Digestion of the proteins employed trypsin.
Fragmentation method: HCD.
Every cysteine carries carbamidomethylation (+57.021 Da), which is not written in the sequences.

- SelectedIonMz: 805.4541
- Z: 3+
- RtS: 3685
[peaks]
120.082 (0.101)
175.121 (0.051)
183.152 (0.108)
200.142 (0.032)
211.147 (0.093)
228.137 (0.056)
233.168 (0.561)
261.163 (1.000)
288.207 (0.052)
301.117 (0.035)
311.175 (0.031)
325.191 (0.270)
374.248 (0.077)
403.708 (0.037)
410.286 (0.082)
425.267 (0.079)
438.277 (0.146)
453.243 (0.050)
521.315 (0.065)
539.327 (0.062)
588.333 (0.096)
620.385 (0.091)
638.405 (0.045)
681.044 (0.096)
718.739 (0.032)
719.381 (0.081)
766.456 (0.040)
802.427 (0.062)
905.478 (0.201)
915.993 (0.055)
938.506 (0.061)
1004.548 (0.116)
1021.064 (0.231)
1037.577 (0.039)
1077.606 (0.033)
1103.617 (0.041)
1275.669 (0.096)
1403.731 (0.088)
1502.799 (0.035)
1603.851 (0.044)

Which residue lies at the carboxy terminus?
That is arginine (R).

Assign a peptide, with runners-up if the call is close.
#1 IFIPLNITVQGDVVVSMYHLR (prob. 99%)

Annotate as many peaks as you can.
m/z 120.082: immonium F
m/z 175.121: y1
m/z 183.152: internal-IP-CO
m/z 200.142: internal-LN-CO
m/z 211.147: internal-IP
m/z 228.137: internal-LN
m/z 233.168: a2
m/z 261.163: b2
m/z 288.207: y2
m/z 301.117: internal-QGD
m/z 325.191: internal-PLN
m/z 374.248: b3
m/z 403.708: y6++
m/z 425.267: y3
m/z 438.277: internal-IPLN
m/z 453.243: y7++
m/z 539.327: internal-PLNIT
m/z 588.333: y4
m/z 681.044: y18+++
m/z 718.739: y19+++
m/z 719.381: y5
m/z 802.427: y14++
m/z 905.478: y7
m/z 915.993: y16++
m/z 1004.548: y8
m/z 1021.064: y18++
m/z 1077.606: y19++
m/z 1103.617: y9
m/z 1275.669: y11
m/z 1403.731: y12
m/z 1502.799: y13
m/z 1603.851: y14